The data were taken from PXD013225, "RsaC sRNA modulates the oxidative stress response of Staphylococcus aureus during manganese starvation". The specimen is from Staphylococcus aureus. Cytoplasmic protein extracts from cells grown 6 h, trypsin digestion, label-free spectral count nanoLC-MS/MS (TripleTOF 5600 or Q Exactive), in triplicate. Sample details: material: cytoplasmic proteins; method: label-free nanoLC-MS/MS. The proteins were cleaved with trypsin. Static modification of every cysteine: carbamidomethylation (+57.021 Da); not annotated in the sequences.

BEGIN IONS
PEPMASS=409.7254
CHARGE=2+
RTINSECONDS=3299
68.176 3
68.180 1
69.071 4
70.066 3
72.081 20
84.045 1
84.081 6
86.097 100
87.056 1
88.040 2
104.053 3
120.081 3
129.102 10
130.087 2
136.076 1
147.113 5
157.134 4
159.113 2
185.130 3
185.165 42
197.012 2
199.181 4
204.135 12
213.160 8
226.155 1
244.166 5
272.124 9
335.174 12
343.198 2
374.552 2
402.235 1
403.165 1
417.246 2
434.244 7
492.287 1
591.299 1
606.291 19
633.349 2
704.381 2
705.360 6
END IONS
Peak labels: imm V 72.081, imm K-NH3 84.081, imm L/I 86.097, imm D 88.040, imm M 104.053, y1-H2O 129.102, y1-NH3 130.087, y1 147.113, a2 185.165, y2 204.135, b2 213.160, VGD internal 272.124, y3 335.174, GDVM internal 403.165, y4 434.244, y6 606.291, y7 705.360
Top candidate: IVGDVMGK (0.99)
PTMs: none | Molecular formula: C35H63N9O11S | Theoretical neutral mass: 817.4368 Da | Error: -0.6 ppm | Backbone bonds with an ion: 6 of 7 | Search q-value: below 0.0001 | Observed mass: 817.436 Da | Residues the ladder does not order: G3-D4